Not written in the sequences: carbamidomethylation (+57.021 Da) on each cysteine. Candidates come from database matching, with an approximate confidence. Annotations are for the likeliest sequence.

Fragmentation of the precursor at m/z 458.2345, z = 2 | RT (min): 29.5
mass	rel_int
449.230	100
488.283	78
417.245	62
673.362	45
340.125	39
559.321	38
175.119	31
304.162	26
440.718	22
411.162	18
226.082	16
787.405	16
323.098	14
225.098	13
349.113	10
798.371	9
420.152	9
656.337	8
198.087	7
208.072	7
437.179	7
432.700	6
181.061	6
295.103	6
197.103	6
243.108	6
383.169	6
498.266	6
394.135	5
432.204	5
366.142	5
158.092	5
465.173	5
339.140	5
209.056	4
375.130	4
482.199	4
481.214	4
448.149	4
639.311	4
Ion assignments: {"175.119": "y1", "304.162": "y2", "417.245": "y3", "488.283": "y4", "559.321": "y5", "673.362": "y6", "787.405": "y7", "243.108": "b2", "158.092": "y1-NH3", "656.337": "y6-NH3", "225.098": "b2-H2O", "226.082": "b2-NH3", "339.140": "b3-H2O", "340.125": "b3-NH3", "411.162": "b4-NH3", "481.214": "b5-H2O", "482.199": "b5-NH3", "449.230": "precursor-H2O++"}
ID: QNNAALER
Match confidence: confident, 99%
Also possible: none found
Modified residues: none | Theoretical neutral mass: 914.4570 Da | Error: -2.8 ppm | Explained intensity: 76% | Bonds covered: 7 of 7 | Protein: Chloride intracellular channel protein 5 (CLIC5, Q9NZA1) | Species: Homo sapiens

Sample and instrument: Sample: Homo sapiens. Spectra were acquired by HCD fragmentation.